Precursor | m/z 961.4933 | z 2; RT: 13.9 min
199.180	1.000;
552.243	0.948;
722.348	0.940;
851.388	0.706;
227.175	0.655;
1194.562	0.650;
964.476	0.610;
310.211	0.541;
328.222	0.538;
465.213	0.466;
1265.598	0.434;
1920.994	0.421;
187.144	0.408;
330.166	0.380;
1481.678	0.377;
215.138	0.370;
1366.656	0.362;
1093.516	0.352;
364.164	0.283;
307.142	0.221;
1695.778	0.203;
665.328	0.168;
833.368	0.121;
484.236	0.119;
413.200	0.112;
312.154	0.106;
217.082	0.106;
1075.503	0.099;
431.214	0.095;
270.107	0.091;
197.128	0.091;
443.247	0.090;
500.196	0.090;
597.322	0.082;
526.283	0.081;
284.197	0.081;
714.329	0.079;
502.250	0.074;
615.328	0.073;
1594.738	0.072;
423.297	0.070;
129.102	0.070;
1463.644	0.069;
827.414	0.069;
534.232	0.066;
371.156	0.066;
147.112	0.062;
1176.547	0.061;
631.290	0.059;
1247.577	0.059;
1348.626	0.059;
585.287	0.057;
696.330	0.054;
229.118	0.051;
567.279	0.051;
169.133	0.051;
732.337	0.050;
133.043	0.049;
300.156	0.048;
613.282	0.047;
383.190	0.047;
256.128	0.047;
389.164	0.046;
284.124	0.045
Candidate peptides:
  IITLDTATEIEGLSTGC[Carbamidomethyl]K [0.99]
Chemical formula: C81H140N20O31S
Calculated mass: 1920.9714 Da
Precursor error: +0.3 ppm
Share of listed intensity explained: 83%
Bond coverage: 16 of 17
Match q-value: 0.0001
Measured neutral mass: 1920.972 Da
Order taken from the database: none
Ion assignments: y1-H2O (129.102) | imm C(cam) (133.043) | y1 (147.112) | int(IT-CO) (187.144) | int(IT-H2O) (197.128) | a2 (199.180) | int(IT) (215.138) | int(DT) (217.082) | b2 (227.175) | int(LD) (229.118) | int(IEG) (300.156) | y2 (307.142) | b3-H2O (310.211) | int(TLD-H2O) (312.154) | b3 (328.222) | int(TLD) (330.166) | y3 (364.164) | int(DTAT) (389.164) | b4-H2O (423.297) | int(TLDT) (431.214) | int(ITLD) (443.247) | y4 (465.213) | y5-H2O (534.232) | y5 (552.243) | y6 (665.328) | y7 (722.348) | y14-H2O(2+) (732.337) | y8 (851.388) | y9 (964.476) | y10-H2O (1075.503) | y10 (1093.516) | y11-H2O (1176.547) | y11 (1194.562) | y12-H2O (1247.577) | y12 (1265.598) | y13-H2O (1348.626) | y13 (1366.656) | y14 (1481.678)

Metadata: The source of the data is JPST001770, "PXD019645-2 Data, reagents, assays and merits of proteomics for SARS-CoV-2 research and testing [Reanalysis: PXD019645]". The protein sample was treated with trypsin for digestion. MS instrument: Orbitrap Fusion Lumos.